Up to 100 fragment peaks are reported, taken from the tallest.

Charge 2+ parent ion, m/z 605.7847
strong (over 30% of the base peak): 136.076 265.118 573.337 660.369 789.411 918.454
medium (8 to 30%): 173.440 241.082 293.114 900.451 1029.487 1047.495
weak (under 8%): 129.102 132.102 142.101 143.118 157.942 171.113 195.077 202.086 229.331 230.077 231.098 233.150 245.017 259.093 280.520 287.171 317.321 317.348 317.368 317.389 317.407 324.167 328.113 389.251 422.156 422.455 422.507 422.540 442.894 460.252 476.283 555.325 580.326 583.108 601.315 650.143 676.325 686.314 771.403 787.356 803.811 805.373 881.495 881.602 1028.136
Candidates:
#1 YEEESPSRTI [0.99]
Formula: C51H79N13O21
Calculated monoisotopic mass: 1209.5513 Da
Error: +2.9 ppm
Intensity explained: 86%
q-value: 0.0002
Protein: Methylenetetrahydrofolate reductase (NADPH) (MTHFR, P42898)
Location: 599-608
Neutral mass: 1209.555 Da
Peak identities: 132.102 is y1 +I | 233.150 is y2 +T | 389.251 is y3 +R | 476.283 is y4 +S | 573.337 is y5 +P | 287.171 is y5(2+) | 660.369 is y6 +S | 789.411 is y7 +E | 918.454 is y8 +E | 1047.495 is y9 +E | 293.114 is b2 +YE | 422.156 is b3 +E | 555.325 is y5-H2O | 771.403 is y7-H2O | 900.451 is y8-H2O | 1029.487 is y9-H2O | 265.118 is a2 | 231.098 is internal-EE-CO | 241.082 is internal-EE-H2O | 259.093 is internal-EE | 136.076 is Y immonium

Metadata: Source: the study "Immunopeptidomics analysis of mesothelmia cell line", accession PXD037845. The sample originates from Homo sapiens. Protease digestion: not performed. The instrument in this experiment was Orbitrap Fusion.